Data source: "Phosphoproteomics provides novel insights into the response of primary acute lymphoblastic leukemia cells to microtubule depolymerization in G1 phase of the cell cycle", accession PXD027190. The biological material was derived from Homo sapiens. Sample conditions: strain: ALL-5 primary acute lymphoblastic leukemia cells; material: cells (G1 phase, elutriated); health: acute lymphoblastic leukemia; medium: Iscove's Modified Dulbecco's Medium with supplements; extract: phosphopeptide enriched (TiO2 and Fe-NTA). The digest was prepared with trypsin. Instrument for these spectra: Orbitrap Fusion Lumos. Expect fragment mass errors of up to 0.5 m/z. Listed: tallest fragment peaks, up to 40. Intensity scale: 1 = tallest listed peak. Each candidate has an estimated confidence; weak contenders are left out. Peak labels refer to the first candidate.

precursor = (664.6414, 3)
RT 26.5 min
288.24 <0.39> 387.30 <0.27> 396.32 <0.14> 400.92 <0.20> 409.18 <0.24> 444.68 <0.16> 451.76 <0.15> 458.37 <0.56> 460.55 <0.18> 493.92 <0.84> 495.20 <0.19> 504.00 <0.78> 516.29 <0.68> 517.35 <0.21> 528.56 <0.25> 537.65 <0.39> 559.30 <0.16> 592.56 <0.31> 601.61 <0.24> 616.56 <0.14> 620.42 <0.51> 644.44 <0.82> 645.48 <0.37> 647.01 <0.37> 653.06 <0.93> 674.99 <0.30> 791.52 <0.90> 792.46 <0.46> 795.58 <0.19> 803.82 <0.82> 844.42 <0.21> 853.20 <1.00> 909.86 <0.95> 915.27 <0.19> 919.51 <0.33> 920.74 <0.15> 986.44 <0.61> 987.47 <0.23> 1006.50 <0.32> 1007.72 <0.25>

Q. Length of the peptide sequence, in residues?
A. Residue count: 15.

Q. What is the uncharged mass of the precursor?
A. Subtract 1.00728 from the m/z and multiply the result by 3: 1990.902 Da.

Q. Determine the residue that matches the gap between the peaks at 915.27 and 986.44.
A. Spacing 71.17 -> alanine (A), residue mass 71.04.

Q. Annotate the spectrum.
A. y2+ +IR at 288.24 | y3+ +V at 387.30 | y4+ +E at 516.29 | y5+ +Q at 644.44 | y6+ +F at 791.52 | y6++ at 396.32 | y7+ +Q at 919.51 | y7++ at 460.55 | y8+ +S at 1006.50 | y8++ at 504.00 | b6+ at 915.27 | b7+ +A at 986.44 | b7++ at 493.92 | b8++ +S at 537.65 | b9++ +Q at 601.61 | b10++ +F at 674.99 | b13++ +QEV at 853.20 | b14++ +I at 909.86 | y11-H2O++ at 616.56 | b7-H3PO4++ at 444.68 | b12++ or b13-H3PO4++ at 803.82 | y4+ isotope at 517.35 | y5+ isotope at 645.48 | y6+ isotope at 792.46 | b7+ isotope at 987.47

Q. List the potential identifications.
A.
- (tmt)-AM(ox)S(ph)QDGASQFQEVIR, 99%

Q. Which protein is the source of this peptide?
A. UTP--glucose-1-phosphate uridylyltransferase (UGP2, Q16851), residues 11 to 25.

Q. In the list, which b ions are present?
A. b6, b7, b8, b9, b10, b13 and b14.